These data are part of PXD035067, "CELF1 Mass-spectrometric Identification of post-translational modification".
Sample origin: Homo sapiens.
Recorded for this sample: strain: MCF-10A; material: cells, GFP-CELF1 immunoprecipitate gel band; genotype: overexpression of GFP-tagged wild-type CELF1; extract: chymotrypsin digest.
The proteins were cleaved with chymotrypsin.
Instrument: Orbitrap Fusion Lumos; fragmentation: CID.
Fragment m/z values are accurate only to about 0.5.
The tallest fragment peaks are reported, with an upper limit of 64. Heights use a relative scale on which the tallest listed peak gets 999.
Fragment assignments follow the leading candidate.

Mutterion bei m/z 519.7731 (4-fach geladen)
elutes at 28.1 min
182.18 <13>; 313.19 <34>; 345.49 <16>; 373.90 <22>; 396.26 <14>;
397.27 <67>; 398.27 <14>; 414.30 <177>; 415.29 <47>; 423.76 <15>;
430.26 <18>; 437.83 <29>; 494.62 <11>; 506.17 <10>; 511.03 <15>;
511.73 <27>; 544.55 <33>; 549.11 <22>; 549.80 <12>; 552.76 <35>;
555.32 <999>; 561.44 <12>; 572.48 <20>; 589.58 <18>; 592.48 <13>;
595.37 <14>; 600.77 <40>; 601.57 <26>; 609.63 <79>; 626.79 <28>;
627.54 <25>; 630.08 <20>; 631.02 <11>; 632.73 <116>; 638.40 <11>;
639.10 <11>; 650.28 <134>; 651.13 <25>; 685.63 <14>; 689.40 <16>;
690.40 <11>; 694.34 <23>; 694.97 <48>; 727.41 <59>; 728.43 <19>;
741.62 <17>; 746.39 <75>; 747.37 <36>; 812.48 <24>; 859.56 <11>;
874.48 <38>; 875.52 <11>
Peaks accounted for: 746.39 = y6 | 373.90 = y6++ | 630.08 = y11++ | 555.32 = y14+++ +FKE | 650.28 = y17+++ +GID | 414.30 = b4 | 552.76 = b10++ | 609.63 = b11++ +I | 632.73 = b17+++ | 397.27 = b4-NH3 | 398.27 = b4-NH3 isotope | 415.29 = b4 isotope | 747.37 = y6 isotope
Call: KGIDFKEDGNILGHKLEY
Confidence: secure
Explained intensity: 69% | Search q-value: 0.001 | Residues whose order the peaks leave open: G2-D4, F5-E7, D8-N10, G13-E17